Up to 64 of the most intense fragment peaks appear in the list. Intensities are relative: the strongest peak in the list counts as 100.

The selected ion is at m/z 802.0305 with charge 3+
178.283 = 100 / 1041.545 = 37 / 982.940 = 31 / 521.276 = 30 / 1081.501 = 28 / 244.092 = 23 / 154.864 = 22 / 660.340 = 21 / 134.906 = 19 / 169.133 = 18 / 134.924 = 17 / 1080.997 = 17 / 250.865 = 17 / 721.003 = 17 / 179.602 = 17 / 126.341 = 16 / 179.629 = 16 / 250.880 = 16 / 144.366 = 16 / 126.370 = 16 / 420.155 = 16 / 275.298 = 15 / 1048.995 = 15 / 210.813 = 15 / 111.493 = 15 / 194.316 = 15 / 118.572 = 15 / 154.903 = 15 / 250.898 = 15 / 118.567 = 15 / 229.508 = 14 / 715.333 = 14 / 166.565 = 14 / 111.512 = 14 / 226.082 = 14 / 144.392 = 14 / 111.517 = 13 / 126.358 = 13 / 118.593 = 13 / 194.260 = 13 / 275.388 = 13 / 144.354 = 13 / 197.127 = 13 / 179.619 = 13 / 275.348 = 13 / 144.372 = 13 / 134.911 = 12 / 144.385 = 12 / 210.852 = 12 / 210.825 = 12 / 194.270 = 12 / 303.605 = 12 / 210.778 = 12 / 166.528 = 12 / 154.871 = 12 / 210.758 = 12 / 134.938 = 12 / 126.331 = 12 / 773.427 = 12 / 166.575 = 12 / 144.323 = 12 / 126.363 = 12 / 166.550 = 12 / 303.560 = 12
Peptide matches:
* ENPVGTFHC[Carbamidomethyl]SM[Oxidation]SPGNLEK[GG]NR, probable
Molecular formula: C98H154N32O35S2
Calculated mass: 2403.0696 Da
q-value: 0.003
Species: Homo sapiens
Residues the ladder does not order: E1-N2, P3-V4, G5-S12, P13-N15, E17-R20
Peak labels: 226.082 b2-H2O | 244.092 b2 | 521.276 y8^2+ | 660.340 y4 | 721.003 y18^3+ | 773.427 y5 | 982.940 y16^2+ | 1041.545 y8 | 1048.995 y18-CH4SO^2+ | 1080.997 y18^2+ | 1081.501 y18^2+ isotope

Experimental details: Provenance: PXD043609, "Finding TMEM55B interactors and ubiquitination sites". organism=Homo sapiens. Sample conditions: strain: U2OS; material: cells; genotype: overexpression of TMEM55B-GFP; extract: GFP immunoprecipitation, gel bands. The proteins were cleaved with trypsin. Instrument and fragmentation method: Orbitrap Fusion Lumos, HCD.